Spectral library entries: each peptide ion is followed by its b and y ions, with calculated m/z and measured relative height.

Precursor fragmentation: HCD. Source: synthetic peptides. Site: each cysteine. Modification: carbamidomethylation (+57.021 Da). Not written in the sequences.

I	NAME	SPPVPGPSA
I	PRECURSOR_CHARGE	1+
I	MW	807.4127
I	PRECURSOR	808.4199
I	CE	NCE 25
       peak_mz norm. int. (%)            Ion
       185.092              1           b(2)
       274.140              3           y(3)
       282.145              3           b(3)
       331.161              1           y(4)
       381.213              9           b(4)
       428.214            100           y(5)
       478.266              1           b(5)
       527.282              1           y(6)
       535.287              2           b(6)
       624.335              5           y(7)
       719.372              1           b(8)
       721.388              4           y(8)

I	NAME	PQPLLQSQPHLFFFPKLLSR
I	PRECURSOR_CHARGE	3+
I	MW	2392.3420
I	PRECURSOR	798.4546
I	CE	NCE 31
       peak_mz norm. int. (%)            Ion
       175.119              5           y(1)
       226.119             97           b(2)
       262.151              3           y(2)
       323.171              2           b(3)
       357.237              1       y(6)(2+)
       375.235              3           y(3)
       436.255              3           b(4)
       488.319              2           y(4)
       549.340              3           b(5)
       563.804              3      b(10)(2+)
       634.382              1      y(10)(2+)
       677.398              1           b(6)
       702.911              3      y(11)(2+)
       713.467             18           y(6)
       751.438             18      y(12)(2+)
       764.430              1           b(7)
       815.467              2      y(13)(2+)
       858.983             11      y(14)(2+)
       860.535             11           y(7)
       892.489              2           b(8)
       923.012             11      y(15)(2+)
       979.554             20      y(16)(2+)
      1007.604             12           y(8)
      1036.096              7      y(17)(2+)
      1084.623            100      y(18)(2+)
      1154.672             19           y(9)
      1267.756              8          y(10)
      1404.815              3          y(11)
      1501.868             17          y(12)
      1716.958              1          y(14)

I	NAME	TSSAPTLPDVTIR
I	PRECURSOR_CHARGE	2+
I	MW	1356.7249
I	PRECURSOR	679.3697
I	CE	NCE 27
       peak_mz norm. int. (%)            Ion
       189.087              9           b(2)
       276.119              6           b(3)
       288.203              1           y(2)
       347.156              6           b(4)
       350.703              1       y(6)(2+)
       389.251              2           y(3)
       407.245              1       y(7)(2+)
       488.319              5           y(4)
       506.295             50       y(9)(2+)
       541.814              6      y(10)(2+)
       545.257              1           b(6)
       585.330              1      y(11)(2+)
       603.346              1           y(5)
       658.341              2           b(7)
       700.399             50           y(6)
       813.483              8           y(7)
       914.531              9           y(8)
      1011.583            100           y(9)
      1082.620              4          y(10)
      1169.652              7          y(11)

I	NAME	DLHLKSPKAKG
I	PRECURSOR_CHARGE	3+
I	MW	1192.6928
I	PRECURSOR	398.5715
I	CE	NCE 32
       peak_mz norm. int. (%)            Ion
       138.089              5       y(3)(2+)
       204.134             39           y(2)
       229.118              8           b(2)
       240.134              5       b(4)(2+)
       250.663             50       y(5)(2+)
       275.171             38           y(3)
       294.179             13       y(6)(2+)
       347.698              6       b(6)(2+)
       358.227             16       y(7)(2+)
       366.177            100           b(3)
       403.266             41           y(4)
       414.769             30       y(8)(2+)
       479.261             21           b(4)
       483.298             72       y(9)(2+)
       495.790              5       b(9)(2+)
       500.319             71           y(5)
       587.351             54           y(6)
       694.388              7           b(6)
       715.446             40           y(7)
       828.530             14           y(8)

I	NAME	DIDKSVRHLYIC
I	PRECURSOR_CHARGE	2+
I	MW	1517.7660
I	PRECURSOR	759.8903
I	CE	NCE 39
       peak_mz norm. int. (%)            Ion
       179.048            100           y(1)
       229.118             20           b(2)
       292.133             21           y(2)
       344.145              4           b(3)
       407.725              3       b(7)(2+)
       472.240              2           b(4)
       476.254             17       b(8)(2+)
       532.796             33       b(9)(2+)
       559.272              5           b(5)
       588.321              2       y(9)(2+)
       614.328             20      b(10)(2+)
       658.341              3           b(6)
       670.870              2      b(11)(2+)
       705.339              3           y(5)
       814.442             13           b(7)
       861.440              9           y(6)
       951.501             13           b(8)
       960.508              9           y(7)
      1047.540             26           y(8)
      1064.585              8           b(9)
      1175.635              9           y(9)
      1227.648              7          b(10)
      1290.662             13          y(10)

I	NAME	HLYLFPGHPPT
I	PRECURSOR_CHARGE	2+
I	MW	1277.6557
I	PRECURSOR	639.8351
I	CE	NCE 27
       peak_mz norm. int. (%)            Ion
       217.118              4           y(2)
       251.150             96           b(2)
       314.171            100           y(3)
       414.214             23           b(3)
       451.230              3           y(4)
       483.253             18       b(8)(2+)
       527.298             18           b(4)
       531.780              7       b(9)(2+)
       605.304             21           y(6)
       674.366             30           b(5)
       752.373             16           y(7)
       828.440              9           b(7)
       865.457             14           y(8)
       965.499             53           b(8)
      1028.520             69           y(9)
      1141.604             16          y(10)

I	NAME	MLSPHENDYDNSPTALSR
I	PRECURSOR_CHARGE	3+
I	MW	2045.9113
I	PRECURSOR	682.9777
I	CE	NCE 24
       peak_mz norm. int. (%)            Ion
       175.119              2           y(1)
       245.132              9           b(2)
       262.151              4           y(2)
       322.690             51       y(6)(2+)
       332.164              4           b(3)
       366.206              6       y(7)(2+)
       375.235              7           y(3)
       423.227              2       y(8)(2+)
       446.272              6           y(4)
       462.698              4       b(8)(2+)
       544.229              3       b(9)(2+)
       547.320             15           y(5)
       601.743             16      b(10)(2+)
       644.373            100           y(6)
       658.764             19      b(11)(2+)
       695.318              2           b(6)
       702.280             33      b(12)(2+)
       731.405             15           y(7)
       801.330              5      b(14)(2+)
       809.858              3      y(14)(2+)
       836.849              1      b(15)(2+)
       845.448             10           y(8)
       858.385              3      y(15)(2+)
       893.391              8      b(16)(2+)
       901.901              7      y(16)(2+)
       924.388             11           b(8)
       958.443              2      y(17)(2+)
       960.474              7           y(9)
      1087.451              6           b(9)
      1202.478             15          b(10)
      1316.521              5          b(11)
      1403.553             11          b(12)

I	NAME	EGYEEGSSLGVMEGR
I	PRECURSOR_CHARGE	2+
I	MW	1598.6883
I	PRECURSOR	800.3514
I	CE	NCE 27
       peak_mz norm. int. (%)            Ion
       175.119              2           y(1)
       187.071              8           b(2)
       232.140             21           y(2)
       350.135             18           b(3)
       361.183             16           y(3)
       479.177             15           b(4)
       492.223             52           y(4)
       561.266              2      y(11)(2+)
       591.292             11           y(5)
       608.220              8           b(5)
       625.788              2      y(12)(2+)
       648.313             75           y(6)
       665.241              2           b(6)
       707.319              4      y(13)(2+)
       735.830              1      y(14)(2+)
       752.273              3           b(7)
       761.397             27           y(7)
       839.305              2           b(8)
       848.429             41           y(8)
       935.461             28           y(9)
       952.389              2           b(9)
       992.483            100          y(10)
      1009.411              2          b(10)
      1108.479              3          b(11)
      1121.526             61          y(11)
      1239.520              1          b(12)
      1250.568             31          y(12)
      1368.562              1          b(13)
      1413.631              1          y(13)
      1470.653              1          y(14)

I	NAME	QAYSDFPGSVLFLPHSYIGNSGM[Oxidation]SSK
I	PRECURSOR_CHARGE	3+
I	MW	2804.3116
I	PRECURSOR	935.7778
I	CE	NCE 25
       peak_mz norm. int. (%)            Ion
       200.103             13           b(2)
       363.166             11           b(3)
       450.198              2           b(4)
       565.225              3           b(5)
       690.814             16      y(13)(2+)
       712.294              6           b(6)
       747.356             10      y(14)(2+)
       783.330              3           y(8)
       820.891              4      y(15)(2+)
       830.412              2      b(15)(2+)
       877.433             10      y(16)(2+)
       896.414              2           y(9)
       926.967              9      y(17)(2+)
       970.483              4      y(18)(2+)
       998.993              7      y(19)(2+)
      1040.512              1      b(19)(2+)
      1047.520            100      y(20)(2+)
      1052.468              1          b(10)
      1059.478              2          y(10)
      1121.054             21      y(21)(2+)
      1146.510              2          y(11)
      1165.552              1          b(11)
      1178.568             12      y(22)(2+)
      1222.084             19      y(23)(2+)
      1243.078              2      b(23)(2+)
      1283.568              2          y(12)
      1303.615             21      y(24)(2+)
      1339.134              3      y(25)(2+)
      1380.621             16          y(13)
      1425.705              1          b(13)
      1493.705              2          y(14)
      1640.774              1          y(15)

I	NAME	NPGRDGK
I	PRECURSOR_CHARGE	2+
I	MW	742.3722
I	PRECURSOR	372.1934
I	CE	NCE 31
       peak_mz norm. int. (%)            Ion
       147.113              6           y(1)
       204.134             24           y(2)
       315.172            100       y(6)(2+)
       532.284             34           y(5)
       540.253             13           b(5)
       597.274              4           b(6)
       629.337             60           y(6)

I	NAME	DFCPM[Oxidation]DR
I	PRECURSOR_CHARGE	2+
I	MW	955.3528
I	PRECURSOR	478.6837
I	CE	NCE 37
       peak_mz norm. int. (%)            Ion
       175.119             45           y(1)
       263.103             19           b(2)
       267.621             14       y(4)(2+)
       290.146             12           y(2)
       347.636              4       y(5)(2+)
       423.133              3           b(3)
       437.181             10           y(3)
       534.234            100           y(4)
       694.265             25           y(5)

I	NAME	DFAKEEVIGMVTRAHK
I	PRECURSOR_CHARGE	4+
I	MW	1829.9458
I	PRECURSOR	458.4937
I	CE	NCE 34
       peak_mz norm. int. (%)            Ion
       147.113            100           y(1)
       263.103             14           b(2)
       284.172              5           y(2)
       334.140              6           b(3)
       355.209              4           y(3)
       356.217             10       y(6)(2+)
       414.233              2      y(11)(3+)
       421.737             13       y(7)(2+)
       450.248             99       y(8)(2+)
       462.235              3           b(4)
       499.945              7      y(13)(3+)
       506.790             47       y(9)(2+)
       511.310              8           y(4)
       523.624             16      y(14)(3+)
       556.324              9      y(10)(2+)
       591.277              3           b(5)
       612.358             18           y(5)
       620.845              7      y(11)(2+)
       685.366             15      y(12)(2+)
       711.426             17           y(6)
       720.320             33           b(6)
       819.388             10           b(7)
       899.488             15           y(8)
      1012.572              4           y(9)